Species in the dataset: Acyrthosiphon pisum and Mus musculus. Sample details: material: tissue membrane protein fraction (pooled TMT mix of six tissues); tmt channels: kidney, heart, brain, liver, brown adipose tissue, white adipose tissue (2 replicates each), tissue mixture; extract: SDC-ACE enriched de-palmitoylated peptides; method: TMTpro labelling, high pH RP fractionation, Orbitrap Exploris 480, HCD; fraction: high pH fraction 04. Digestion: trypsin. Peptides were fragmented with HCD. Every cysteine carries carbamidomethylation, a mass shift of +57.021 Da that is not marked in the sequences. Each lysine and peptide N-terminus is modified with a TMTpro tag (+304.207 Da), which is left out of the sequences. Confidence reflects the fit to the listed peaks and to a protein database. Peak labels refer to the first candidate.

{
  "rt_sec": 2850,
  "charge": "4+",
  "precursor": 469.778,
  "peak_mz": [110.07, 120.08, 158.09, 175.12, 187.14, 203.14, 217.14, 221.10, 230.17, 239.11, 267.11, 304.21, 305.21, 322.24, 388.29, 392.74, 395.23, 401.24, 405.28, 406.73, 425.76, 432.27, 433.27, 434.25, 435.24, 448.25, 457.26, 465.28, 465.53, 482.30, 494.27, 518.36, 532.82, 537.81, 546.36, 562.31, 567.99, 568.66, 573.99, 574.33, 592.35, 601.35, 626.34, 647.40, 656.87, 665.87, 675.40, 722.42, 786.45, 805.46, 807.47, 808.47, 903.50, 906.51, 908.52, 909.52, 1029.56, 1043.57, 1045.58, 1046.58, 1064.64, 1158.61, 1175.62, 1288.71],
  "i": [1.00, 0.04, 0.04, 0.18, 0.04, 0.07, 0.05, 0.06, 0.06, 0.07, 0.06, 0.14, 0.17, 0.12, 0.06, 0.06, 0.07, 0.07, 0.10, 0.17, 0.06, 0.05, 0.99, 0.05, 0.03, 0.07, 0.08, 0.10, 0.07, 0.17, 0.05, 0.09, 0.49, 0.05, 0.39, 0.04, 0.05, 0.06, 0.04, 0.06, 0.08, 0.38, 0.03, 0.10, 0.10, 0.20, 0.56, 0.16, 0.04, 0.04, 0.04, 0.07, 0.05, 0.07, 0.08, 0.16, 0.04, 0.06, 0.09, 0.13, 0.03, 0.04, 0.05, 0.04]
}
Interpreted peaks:
175.12: y1
304.21: y2^2
203.14: y2^3
425.76: y4^2
482.30: y5^2
1064.64: y6
532.82: y6^2
601.35: y7^2
401.24: y7^3
665.87: y8^2
722.42: y9^2
433.27: b1
546.36: b2
675.40: b3
406.73: b4^2
457.26: b5^2
158.09: y1-NH3
592.35: y7-H2O^2
656.87: y8-H2O^2
448.25: b5-H2O^2
626.34: b8-H2O^2
405.28: a1
518.36: a2
647.40: a3
465.28: precursor-H2O^4
465.53: precursor-NH3^4
221.10: int HT-H2O
239.11: int HT
267.11: int EH
110.07: imm H
305.21: intact tag
Possible peptides:
* QIEHTLNEKR, probability 99%
Mods: only the fixed ones
Formula: C69[13C]14H140N20[15N]4O24
Share of listed intensity explained: 76%
Bonds covered: 8 of 9
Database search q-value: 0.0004
Neutral mass: 1875.083 Da
Order taken from the database: N7-E8